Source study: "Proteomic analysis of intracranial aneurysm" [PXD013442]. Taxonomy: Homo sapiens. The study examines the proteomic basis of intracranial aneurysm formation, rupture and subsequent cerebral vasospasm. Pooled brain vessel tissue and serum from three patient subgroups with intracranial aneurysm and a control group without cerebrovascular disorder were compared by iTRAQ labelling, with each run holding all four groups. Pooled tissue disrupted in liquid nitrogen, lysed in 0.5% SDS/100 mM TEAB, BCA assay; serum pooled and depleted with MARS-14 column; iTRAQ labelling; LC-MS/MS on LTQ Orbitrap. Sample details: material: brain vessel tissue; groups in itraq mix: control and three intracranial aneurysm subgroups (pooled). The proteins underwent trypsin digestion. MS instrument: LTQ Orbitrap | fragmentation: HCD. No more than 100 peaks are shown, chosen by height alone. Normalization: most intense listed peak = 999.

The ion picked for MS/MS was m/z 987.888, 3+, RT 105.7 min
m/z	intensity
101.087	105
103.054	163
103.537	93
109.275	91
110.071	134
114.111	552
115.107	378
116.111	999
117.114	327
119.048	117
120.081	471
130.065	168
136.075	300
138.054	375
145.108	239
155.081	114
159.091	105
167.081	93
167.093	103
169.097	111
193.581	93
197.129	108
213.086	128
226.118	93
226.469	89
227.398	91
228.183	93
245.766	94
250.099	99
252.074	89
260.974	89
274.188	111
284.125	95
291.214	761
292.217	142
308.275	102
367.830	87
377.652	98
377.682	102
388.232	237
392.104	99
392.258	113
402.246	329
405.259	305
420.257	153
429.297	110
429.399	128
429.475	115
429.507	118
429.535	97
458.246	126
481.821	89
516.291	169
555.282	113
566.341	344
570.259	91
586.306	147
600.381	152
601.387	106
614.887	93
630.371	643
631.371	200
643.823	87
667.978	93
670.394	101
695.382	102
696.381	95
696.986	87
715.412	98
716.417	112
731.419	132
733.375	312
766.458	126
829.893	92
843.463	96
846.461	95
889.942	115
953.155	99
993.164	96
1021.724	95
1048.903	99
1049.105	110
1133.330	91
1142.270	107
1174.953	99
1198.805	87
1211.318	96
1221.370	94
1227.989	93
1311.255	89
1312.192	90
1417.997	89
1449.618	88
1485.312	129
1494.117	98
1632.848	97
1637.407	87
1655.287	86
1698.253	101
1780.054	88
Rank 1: (+42.01)-ATLK(+144.10)DQLIYNLLK(+144.10)EEQTPQNK(+144.10)
Est. probability: 90%
Modified residues: acetylation on the N-terminus, an iTRAQ 4-plex tag on K4, an iTRAQ 4-plex tag on K13 and an iTRAQ 4-plex tag on K21; Intensity explained: 39%; Bonds covered: 8 of 20; Precursor neutral mass: 2960.642 Da; Order not fixed by the main ion series: A1-K4, L7-L12, K13-Q16, P18-Q19
Fragment assignments: 291.214 y_1 +K(+144.10) | 405.259 y_2 +N | 630.371 y_4 +PQ | 731.419 y_5 +T | 695.382 y_9^2 | 600.381 b_4 | 715.412 b_5 +D | 843.463 b_6 +Q | 274.188 y_1-NH3 | 388.232 y_2-NH3 | 516.291 y_3-NH3 | 136.075 imm Y | 145.108 tag ion | 114.111 reporter ion | 115.107 reporter ion | 116.111 reporter ion | 117.114 reporter ion | 292.217 y_1 M+1 | 601.387 b_4 M+1 | 631.371 y_4 M+1